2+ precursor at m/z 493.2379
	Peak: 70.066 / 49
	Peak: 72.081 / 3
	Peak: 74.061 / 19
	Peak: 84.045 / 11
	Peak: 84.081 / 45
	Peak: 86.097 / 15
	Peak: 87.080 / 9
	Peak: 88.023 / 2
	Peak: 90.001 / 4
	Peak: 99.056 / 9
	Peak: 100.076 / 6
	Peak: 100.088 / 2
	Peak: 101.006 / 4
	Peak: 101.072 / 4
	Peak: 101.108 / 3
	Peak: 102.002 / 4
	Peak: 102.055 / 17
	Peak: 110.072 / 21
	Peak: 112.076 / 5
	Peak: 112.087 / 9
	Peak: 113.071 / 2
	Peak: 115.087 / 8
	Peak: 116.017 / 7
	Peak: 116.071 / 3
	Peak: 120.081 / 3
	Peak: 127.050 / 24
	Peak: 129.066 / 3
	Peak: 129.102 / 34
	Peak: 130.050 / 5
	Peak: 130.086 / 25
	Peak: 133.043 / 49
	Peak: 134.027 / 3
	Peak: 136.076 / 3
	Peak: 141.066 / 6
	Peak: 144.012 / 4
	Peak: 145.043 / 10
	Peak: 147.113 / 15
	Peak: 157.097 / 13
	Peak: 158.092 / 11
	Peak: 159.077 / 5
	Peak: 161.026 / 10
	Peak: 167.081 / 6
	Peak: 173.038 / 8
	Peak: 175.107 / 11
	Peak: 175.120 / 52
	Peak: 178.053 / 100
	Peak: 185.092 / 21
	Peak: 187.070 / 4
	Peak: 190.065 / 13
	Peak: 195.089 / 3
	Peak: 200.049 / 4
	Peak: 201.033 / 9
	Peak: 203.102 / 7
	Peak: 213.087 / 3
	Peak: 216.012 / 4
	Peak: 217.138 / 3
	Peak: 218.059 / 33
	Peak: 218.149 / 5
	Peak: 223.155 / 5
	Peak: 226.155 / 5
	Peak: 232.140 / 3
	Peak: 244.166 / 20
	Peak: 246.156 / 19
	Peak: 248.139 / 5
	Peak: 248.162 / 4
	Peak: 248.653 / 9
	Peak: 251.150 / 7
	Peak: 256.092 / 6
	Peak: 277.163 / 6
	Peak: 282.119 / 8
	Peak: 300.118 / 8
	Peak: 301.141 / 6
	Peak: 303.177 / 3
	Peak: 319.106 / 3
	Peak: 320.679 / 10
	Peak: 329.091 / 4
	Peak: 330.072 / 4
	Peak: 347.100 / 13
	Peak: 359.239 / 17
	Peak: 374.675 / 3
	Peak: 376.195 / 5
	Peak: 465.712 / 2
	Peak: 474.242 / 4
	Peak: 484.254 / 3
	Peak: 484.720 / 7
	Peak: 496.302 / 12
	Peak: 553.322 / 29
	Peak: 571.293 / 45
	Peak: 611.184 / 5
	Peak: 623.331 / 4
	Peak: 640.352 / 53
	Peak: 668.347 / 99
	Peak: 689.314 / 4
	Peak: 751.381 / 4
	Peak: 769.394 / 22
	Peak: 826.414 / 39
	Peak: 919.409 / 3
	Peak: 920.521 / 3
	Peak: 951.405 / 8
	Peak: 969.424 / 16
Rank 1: TTDPPNQGR, confident
Modified residues: none
Monoisotopic mass: 984.4625 Da
Mass error: -1.2 ppm
Bonds covered: 6 of 8
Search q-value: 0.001
From protein: Spermatogenesis associated, serine-rich 2 (Spats2, A0A8I6ANK6)
Residues: 486-494
Organism: Rattus norvegicus
Measured neutral mass: 984.461 Da
Order taken from the database: N6-Q7
Fragment assignments:
175.120 y1
232.140 y2
474.242 y4
571.293 y5
668.347 y6
203.102 b2
158.092 y1-NH3
185.092 b2-H2O
300.118 b3-H2O
74.061 a1
175.107 a2
484.720 precursor-NH3++
70.066 imm. P
84.045 imm. Q-NH3
101.072 imm. Q
112.087 imm. R-NH3

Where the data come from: The analysed material came from Rattus norvegicus. Recorded for this sample: material: bone marrow mesenchymal stem cells (lysate); pull-down: anti-IPO7 antibody; extract: immunoprecipitate. Enzymatic digestion was performed using trypsin. The experiment used Q Exactive as its mass spectrometer. Where isotope peaks gave a fragment's charge, it was converted to its singly charged m/z.